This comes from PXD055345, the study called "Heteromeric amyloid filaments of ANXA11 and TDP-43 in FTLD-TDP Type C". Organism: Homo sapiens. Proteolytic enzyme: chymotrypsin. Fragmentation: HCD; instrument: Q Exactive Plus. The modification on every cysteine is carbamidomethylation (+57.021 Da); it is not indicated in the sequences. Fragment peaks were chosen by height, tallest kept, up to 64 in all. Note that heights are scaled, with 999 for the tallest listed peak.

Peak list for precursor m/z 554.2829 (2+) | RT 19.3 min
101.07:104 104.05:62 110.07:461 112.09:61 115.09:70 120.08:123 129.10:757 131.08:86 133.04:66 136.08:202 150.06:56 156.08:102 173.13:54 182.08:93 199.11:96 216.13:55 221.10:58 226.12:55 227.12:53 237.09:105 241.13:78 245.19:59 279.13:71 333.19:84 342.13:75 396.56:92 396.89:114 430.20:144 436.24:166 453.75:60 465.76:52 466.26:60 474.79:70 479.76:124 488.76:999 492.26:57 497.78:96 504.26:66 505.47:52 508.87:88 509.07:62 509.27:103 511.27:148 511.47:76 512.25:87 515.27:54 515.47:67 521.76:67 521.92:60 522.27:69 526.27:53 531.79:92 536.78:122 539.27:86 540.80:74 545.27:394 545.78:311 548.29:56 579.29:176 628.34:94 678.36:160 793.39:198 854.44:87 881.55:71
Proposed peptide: ASRDVVSRSM - 0.99
Modifications: none; Formula: C43H78N16O16S; Intensity explained: 24%; Cleavages seen: 6 of 9; Protein: Succinate dehydrogenase [ubiquinone] flavoprotein subunit, mitochondrial (SDHA, P31040); Observed mass: 1106.551 Da
Assigned peaks: 545.27 [precursor-18^2] | 793.39 [y7] | 579.29 [y5] | 436.24 [b8^2] | 678.36 [y6] | 430.20 [b4] | 479.76 [b9^2] | 237.09 [y2] | 628.34 [b6] | 854.44 [b8-17] | 131.08 [a2] | 104.05 [imm M] | 112.09 [imm R-17] | 150.06 [y1]